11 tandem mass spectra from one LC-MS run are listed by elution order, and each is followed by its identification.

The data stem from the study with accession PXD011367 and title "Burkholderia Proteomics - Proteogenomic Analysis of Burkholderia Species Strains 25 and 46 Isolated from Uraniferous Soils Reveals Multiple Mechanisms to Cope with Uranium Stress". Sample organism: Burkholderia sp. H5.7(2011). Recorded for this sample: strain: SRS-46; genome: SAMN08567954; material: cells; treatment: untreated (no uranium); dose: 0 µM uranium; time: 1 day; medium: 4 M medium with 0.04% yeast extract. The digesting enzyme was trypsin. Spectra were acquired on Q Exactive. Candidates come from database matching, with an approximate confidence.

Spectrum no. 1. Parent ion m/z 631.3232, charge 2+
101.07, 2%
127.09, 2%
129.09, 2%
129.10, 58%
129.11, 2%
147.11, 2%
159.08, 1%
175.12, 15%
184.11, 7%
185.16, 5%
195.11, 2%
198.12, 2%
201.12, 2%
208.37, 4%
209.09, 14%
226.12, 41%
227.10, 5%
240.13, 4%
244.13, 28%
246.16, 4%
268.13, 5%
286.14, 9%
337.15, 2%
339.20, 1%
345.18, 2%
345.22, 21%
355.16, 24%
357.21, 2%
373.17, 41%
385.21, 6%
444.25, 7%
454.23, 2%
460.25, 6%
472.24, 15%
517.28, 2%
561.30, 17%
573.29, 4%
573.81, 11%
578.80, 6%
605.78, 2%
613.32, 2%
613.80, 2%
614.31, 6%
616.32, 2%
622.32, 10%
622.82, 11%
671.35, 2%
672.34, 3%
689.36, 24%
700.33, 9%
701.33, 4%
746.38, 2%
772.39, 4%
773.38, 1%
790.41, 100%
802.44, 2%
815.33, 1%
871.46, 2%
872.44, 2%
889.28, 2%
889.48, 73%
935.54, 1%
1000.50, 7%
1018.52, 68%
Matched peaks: Q immonium (101.07) | R immonium (129.11) | y1 (175.12) | internal VT (201.12) | b2-H2O (226.12) | b2-NH3 (227.10) | b2 (244.13) | y2 (246.16) | internal DVA (286.14) | internal KEV-H2O (339.20) | y6++ (345.18) | y3 (345.22) | b3-H2O (355.16) | internal KEV (357.21) | b3 (373.17) | a4 (444.25) | b4-H2O (454.23) | y4 (460.25) | b4 (472.24) | y5 (561.30) | b5 (573.29) | y10++ (573.81) | precursor-H2O++ (622.32) | precursor-NH3++ (622.82) | y6-H2O (671.35) | y6-NH3 (672.34) | y6 (689.36) | y7-H2O (772.39) | y7-NH3 (773.38) | y7 (790.41) | y8-H2O (871.46) | y8-NH3 (872.44) | y8 (889.48) | y9-H2O (1000.50) | y9 (1018.52)
Top candidate: DKEVTQTDVAR - very high
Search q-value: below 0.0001
Precursor neutral mass: 1260.632 Da

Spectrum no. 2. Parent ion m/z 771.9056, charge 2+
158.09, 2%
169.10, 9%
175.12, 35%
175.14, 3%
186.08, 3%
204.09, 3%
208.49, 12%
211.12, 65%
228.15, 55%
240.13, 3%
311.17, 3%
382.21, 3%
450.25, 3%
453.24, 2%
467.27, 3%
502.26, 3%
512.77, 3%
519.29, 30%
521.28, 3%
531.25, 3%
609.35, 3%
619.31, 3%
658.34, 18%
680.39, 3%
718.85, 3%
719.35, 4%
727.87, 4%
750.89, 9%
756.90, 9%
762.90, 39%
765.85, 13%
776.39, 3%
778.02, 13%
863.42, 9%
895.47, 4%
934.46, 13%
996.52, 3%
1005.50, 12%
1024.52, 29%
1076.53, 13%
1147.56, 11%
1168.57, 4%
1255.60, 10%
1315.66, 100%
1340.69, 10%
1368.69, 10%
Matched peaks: y1-NH3 (158.09) | internal PA (169.10) | y1 (175.12) | b2-NH3 (211.12) | b2 (228.15) | internal PAA (240.13) | internal PAAA (311.17) | internal PAAAA (382.21) | b5-NH3 (450.25) | b5 (467.27) | y5-NH3 (502.26) | b12++ (512.77) | y5 (519.29) | b6-NH3 (521.28) | b7 (609.35) | b15-H2O++ (619.31) | y15++ (658.34) | b8 (680.39) | y16-NH3++ (727.87) | precursor-H2O++ (762.90) | y8 (776.39) | y9 (863.42) | b11 (895.47) | y10 (934.46) | a12 (996.52) | y11 (1005.50) | b12 (1024.52) | y12 (1076.53) | y13 (1147.56) | b14 (1168.57) | b15 (1255.60) | y15 (1315.66) | a16 (1340.69) | b16 (1368.69)
Top candidate: ARPAAAAASGAEGSSIR - very high
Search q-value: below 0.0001
Precursor neutral mass: 1541.797 Da

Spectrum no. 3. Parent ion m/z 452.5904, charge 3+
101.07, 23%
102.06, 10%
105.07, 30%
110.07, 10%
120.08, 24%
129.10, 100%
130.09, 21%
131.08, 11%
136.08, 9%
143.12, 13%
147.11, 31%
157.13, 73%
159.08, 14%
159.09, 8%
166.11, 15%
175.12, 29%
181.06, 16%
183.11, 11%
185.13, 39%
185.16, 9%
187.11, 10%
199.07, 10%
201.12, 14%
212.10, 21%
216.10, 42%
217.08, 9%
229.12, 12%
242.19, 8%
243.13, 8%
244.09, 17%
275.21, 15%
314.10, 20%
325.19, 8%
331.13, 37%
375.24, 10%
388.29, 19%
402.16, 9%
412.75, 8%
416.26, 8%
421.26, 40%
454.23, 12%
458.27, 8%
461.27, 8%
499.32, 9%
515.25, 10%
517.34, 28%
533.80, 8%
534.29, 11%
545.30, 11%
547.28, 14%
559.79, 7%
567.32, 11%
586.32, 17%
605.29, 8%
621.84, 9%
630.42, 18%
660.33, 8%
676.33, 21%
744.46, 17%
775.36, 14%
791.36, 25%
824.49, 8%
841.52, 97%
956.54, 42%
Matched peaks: Q immonium (101.07) | E immonium (102.06) | y1-H2O (129.10) | y1-NH3 (130.09) | internal AS-CO (131.08) | y1 (147.11) | a2 (157.13) | internal AS (159.08) | b2 (185.13) | internal PN (212.10) | internal SQ (216.10) | internal LK (242.19) | internal QD (244.09) | y2 (275.21) | internal PNI (325.19) | internal SQD (331.13) | y3 (388.29) | internal ASQD (402.16) | y7-NH3++ (412.75) | y7++ (421.26) | internal PNIE (454.23) | y4-H2O (499.32) | b5 (515.25) | y4 (517.34) | y9-H2O++ (533.80) | y9-NH3++ (534.29) | internal PNIEL (567.32) | y10++ (586.32) | y11++ (621.84) | y5 (630.42) | y6 (744.46) | y7-NH3 (824.49) | y7 (841.52) | y8 (956.54)
Top candidate: LASQDPNIELKK - very high
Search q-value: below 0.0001
Precursor neutral mass: 1354.749 Da
Looks chimeric with: IEDTKDLSKDDEGALR, charge 4, m/z 451.98; its peaks: y1 (175.12) | b2 (243.13) | y4 (416.26) | y5 (545.30) | y6 (660.33) | y7 (775.36)

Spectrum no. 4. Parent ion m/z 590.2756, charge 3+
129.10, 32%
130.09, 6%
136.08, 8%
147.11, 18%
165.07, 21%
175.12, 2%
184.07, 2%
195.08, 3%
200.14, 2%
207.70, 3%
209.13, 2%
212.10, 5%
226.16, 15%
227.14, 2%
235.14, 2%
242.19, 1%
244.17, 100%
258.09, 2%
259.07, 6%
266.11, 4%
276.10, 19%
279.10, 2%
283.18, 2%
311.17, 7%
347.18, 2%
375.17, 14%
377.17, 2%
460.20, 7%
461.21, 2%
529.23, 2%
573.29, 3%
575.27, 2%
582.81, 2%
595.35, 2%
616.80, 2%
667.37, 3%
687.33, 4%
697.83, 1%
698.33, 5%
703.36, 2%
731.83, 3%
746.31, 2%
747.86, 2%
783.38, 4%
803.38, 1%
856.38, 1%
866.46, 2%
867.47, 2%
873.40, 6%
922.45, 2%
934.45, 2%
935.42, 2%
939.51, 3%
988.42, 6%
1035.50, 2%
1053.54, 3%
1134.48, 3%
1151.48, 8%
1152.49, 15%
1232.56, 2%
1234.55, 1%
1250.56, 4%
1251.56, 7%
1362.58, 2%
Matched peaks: y1-H2O (129.10) | y1-NH3 (130.09) | Y immonium (136.08) | y1 (147.11) | b2-CH4SO (212.10) | y2-H2O (226.16) | y2-NH3 (227.14) | internal LK (242.19) | y2 (244.17) | b2-H2O (258.09) | b2-NH3 (259.07) | b2 (276.10) | internal YD (279.10) | b3-CH4SO (311.17) | a3 (347.18) | b3 (375.17) | y5 (575.27) | y12++ (697.83) | y6 (703.36)
Top candidate: M(ox)QVYDGENLKDTDPK - high
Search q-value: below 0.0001
Precursor neutral mass: 1767.805 Da

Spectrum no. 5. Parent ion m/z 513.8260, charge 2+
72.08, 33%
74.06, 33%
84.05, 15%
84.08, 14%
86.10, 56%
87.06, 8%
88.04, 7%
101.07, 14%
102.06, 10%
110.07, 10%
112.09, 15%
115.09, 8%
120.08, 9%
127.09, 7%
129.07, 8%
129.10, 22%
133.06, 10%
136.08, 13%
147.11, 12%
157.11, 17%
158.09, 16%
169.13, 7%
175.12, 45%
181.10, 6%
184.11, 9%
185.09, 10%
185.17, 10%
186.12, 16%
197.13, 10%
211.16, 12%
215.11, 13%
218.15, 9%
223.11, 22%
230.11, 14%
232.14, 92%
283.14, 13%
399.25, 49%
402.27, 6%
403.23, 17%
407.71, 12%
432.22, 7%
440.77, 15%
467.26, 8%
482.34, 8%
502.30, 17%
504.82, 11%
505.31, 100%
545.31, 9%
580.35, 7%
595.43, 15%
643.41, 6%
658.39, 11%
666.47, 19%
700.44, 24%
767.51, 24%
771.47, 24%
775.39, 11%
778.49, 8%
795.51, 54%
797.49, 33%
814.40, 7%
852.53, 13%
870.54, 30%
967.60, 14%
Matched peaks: V immonium (72.08) | E-H2O immonium (84.05) | L/I immonium (86.10) | E immonium (102.06) | R-NH3 immonium (112.09) | y1-H2O (157.11) | y1-NH3 (158.09) | y1 (175.12) | y2-NH3 (215.11) | y2 (232.14) | y4 (432.22) | b4 (482.34) | precursor-H2O++ (504.82) | precursor-NH3++ (505.31) | y5 (545.31) | b5 (595.43) | y6 (658.39) | b6 (666.47) | a7 (767.51) | y7 (771.47) | b7-NH3 (778.49) | b7 (795.51) | b8 (852.53) | y8 (870.54)
Top candidate: RVILLAEGR - very high
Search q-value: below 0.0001
Precursor neutral mass: 1025.637 Da

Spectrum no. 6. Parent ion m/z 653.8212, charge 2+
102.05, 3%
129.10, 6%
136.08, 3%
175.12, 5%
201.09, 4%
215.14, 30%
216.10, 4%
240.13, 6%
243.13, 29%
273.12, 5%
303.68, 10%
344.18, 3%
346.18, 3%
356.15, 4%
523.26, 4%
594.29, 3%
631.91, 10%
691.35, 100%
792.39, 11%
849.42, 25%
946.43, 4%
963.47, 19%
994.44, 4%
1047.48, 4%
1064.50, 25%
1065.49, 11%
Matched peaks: E immonium (102.05) | y1 (175.12) | a2 (215.14) | internal TN (216.10) | b2 (243.13) | internal TNG (273.12) | b3 (344.18) | y6++ (346.18) | y4 (523.26) | y5 (594.29) | y6 (691.35) | y7 (792.39) | y8 (849.42) | y9-NH3 (946.43) | y9 (963.47) | y10-NH3 (1047.48) | y10 (1064.50)
Top candidate: LETNGTPASNFR - very high
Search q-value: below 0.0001
Precursor neutral mass: 1305.628 Da

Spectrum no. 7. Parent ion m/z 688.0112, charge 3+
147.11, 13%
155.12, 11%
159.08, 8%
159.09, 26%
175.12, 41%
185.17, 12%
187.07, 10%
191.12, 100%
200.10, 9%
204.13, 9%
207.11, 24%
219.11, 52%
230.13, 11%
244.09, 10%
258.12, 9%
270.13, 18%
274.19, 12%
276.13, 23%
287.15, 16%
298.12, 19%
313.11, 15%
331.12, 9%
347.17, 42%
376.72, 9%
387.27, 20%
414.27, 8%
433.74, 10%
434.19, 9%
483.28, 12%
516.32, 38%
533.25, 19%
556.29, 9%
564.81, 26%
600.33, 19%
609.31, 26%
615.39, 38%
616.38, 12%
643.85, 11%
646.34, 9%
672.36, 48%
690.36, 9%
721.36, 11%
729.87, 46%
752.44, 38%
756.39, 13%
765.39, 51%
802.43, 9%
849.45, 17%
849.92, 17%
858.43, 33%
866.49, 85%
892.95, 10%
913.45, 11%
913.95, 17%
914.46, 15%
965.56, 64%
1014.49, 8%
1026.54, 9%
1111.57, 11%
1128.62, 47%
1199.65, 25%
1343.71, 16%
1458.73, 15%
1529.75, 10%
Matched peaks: internal SA (159.08) | W immonium (159.09) | y1 (175.12) | internal AD (187.07) | a2 (191.12) | b2 (219.11) | internal WA-CO (230.13) | internal ADG (244.09) | internal WA (258.12) | y2 (274.19) | internal FQ (276.13) | internal ADGS (331.12) | b3 (347.17) | y6++ (376.72) | y3 (387.27) | y7++ (433.74) | y8++ (483.28) | y4 (516.32) | b4 (533.25) | y9++ (564.81) | y10++ (600.33) | y5 (615.39) | y11++ (643.85) | y12++ (672.36) | y13-NH3++ (721.36) | y13++ (729.87) | y6 (752.44) | y14++ (765.39) | y7-NH3 (849.45) | y15-NH3++ (849.92) | y15++ (858.43) | y7 (866.49) | y16-H2O++ (913.45) | y16-NH3++ (913.95) | y8 (965.56) | y9 (1128.62) | y10 (1199.65) | y12 (1343.71) | y13 (1458.73)
Top candidate: AFQWADGSAYVNHVELVR - very high
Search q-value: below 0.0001
Precursor neutral mass: 2061.012 Da

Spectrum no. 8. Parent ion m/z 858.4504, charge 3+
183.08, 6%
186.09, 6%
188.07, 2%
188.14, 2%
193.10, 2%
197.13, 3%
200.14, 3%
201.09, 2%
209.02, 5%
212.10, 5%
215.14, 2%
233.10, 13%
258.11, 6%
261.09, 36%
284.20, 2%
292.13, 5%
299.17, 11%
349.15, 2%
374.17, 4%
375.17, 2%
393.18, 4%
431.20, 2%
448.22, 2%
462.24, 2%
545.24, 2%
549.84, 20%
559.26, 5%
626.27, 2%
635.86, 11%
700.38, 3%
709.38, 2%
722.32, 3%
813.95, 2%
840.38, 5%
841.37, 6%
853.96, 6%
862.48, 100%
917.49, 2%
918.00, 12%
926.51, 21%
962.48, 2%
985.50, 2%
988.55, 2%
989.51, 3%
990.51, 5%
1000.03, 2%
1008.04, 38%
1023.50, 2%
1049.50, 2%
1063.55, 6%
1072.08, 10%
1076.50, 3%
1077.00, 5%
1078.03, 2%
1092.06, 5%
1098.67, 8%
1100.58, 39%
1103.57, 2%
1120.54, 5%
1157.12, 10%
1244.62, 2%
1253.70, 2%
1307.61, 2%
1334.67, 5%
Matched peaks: internal GQ (186.09) | internal PN (212.10) | a2 (233.10) | b2 (261.09) | internal IGI (284.20) | internal QY (292.13) | internal IGQ (299.17) | internal GQY (349.15) | b3 (374.17) | b4 (431.20) | internal IGQY (462.24) | y10++ (549.84) | b5 (559.26) | y12++ (635.86) | y13++ (700.38) | b6 (722.32) | y15++ (813.95) | y16-NH3++ (853.96) | y16++ (862.48) | y17-H2O++ (917.49) | y17-NH3++ (918.00) | y17++ (926.51) | y18++ (1008.04) | y19-NH3++ (1063.55) | y19++ (1072.08) | y20-NH3++ (1092.06) | y10 (1098.67) | y20++ (1100.58) | y21++ (1157.12) | y12-NH3 (1253.70)
Top candidate: MEIGQYQPNLEGDGLRIGIVQSR - high
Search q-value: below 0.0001
Precursor neutral mass: 2572.329 Da

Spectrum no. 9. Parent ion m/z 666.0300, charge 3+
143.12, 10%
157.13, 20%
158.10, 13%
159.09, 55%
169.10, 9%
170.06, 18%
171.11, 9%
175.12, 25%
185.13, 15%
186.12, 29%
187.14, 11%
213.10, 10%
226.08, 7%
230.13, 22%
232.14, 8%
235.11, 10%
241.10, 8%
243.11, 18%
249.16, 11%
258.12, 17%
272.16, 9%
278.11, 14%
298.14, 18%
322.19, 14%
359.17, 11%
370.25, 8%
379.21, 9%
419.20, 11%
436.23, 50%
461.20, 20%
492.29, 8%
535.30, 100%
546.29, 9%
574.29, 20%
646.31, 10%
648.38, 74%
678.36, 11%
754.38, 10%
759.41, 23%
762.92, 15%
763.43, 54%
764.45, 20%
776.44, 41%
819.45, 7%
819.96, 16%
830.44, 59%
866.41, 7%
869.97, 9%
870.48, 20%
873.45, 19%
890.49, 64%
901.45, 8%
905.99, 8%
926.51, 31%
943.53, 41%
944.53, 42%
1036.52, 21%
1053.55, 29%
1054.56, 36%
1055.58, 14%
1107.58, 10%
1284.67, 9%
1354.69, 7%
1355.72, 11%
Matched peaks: a2 (157.13) | internal PA (169.10) | y1 (175.12) | b2 (185.13) | internal GK (186.12) | internal NQ (243.11) | internal YN (278.11) | internal PAE (298.14) | y2 (322.19) | b4 (370.25) | y3-NH3 (419.20) | y3 (436.23) | internal PAEY (461.20) | y4 (535.30) | internal PAEYL (574.29) | y5 (648.38) | y6-NH3 (759.41) | y6 (776.44) | b8 (830.44) | y7-NH3 (873.45) | y7 (890.49) | b9 (943.53) | b9 isotope (944.53) | y8-NH3 (1036.52) | y8 (1053.55) | y8 isotope (1054.56)
Top candidate: LAGKPAEYLYNQLVNFR - very high
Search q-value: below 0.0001
Precursor neutral mass: 1995.068 Da

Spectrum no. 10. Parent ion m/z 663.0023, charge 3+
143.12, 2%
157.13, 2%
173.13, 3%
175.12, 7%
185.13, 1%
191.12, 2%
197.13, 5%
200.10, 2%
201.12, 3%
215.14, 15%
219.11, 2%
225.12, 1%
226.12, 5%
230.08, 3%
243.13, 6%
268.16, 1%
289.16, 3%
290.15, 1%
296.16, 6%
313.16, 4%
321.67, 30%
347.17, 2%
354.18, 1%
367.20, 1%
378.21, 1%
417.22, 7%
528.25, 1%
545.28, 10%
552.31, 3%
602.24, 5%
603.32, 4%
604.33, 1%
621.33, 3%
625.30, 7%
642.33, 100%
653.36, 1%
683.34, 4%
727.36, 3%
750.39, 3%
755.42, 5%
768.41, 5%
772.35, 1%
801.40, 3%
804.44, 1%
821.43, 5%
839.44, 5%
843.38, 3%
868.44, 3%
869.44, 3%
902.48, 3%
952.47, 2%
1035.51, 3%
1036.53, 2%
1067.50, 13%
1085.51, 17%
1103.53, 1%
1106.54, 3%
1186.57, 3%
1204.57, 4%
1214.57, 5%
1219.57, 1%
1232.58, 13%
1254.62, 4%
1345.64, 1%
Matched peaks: internal LA-CO (157.13) | y1 (175.12) | internal LA (185.13) | internal FA-CO (191.12) | a2 (215.14) | internal FA (219.11) | b2-H2O (225.12) | internal PQ (226.12) | b2 (243.13) | y2 (289.16) | b3-H2O (296.16) | y5-NH3++ (313.16) | y5++ (321.67) | internal PQQ (354.18) | y6++ (378.21) | y3 (417.22) | y4-NH3 (528.25) | y4 (545.28) | b6-H2O (603.32) | b6 (621.33) | y5-NH3 (625.30) | y5 (642.33) | b7-H2O (750.39) | y6 (755.42) | b7 (768.41) | b8-H2O (821.43) | b8 (839.44) | y7 (902.48) | b9-H2O (952.47) | b10-H2O (1067.50) | b10 (1085.51) | a11 (1204.57) | b11-H2O (1214.57) | b11 (1232.58)
Top candidate: ELAGIHFAMDFLPQQNR - very high
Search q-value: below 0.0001
Precursor neutral mass: 1985.985 Da

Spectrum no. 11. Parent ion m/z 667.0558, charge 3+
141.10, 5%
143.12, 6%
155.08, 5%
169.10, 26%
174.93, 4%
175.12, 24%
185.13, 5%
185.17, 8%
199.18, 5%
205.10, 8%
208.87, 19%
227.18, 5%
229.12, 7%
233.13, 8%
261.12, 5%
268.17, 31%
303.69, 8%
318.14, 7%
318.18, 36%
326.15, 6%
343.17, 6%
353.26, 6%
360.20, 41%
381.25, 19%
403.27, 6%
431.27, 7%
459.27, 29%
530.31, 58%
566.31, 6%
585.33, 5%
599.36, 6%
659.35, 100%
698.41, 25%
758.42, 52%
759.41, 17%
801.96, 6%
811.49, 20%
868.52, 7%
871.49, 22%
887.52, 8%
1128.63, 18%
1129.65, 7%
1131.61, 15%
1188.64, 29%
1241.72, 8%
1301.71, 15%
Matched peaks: internal PA-CO (141.10) | internal GP (155.08) | internal PA (169.10) | y1 (175.12) | internal IL-CO (199.18) | b2 (205.10) | internal IL (227.18) | internal VE (229.12) | internal PY-CO (233.13) | internal PY (261.12) | internal PAV (268.17) | internal GPY (318.14) | b3 (318.18) | y3-NH3 (343.17) | y3 (360.20) | internal GILP (381.25) | a4 (403.27) | b4 (431.27) | y4 (459.27) | y5 (530.31) | y10++ (566.31) | b6 (599.36) | y6 (659.35) | y7 (758.42) | b9 (868.52) | y8 (871.49) | b11 (1128.63) | y10 (1131.61) | y11 (1188.64) | b12 (1241.72) | y12 (1301.71)
Top candidate: FGILPAVIGPYLVEAVGQR - very high
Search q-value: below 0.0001
Precursor neutral mass: 1998.146 Da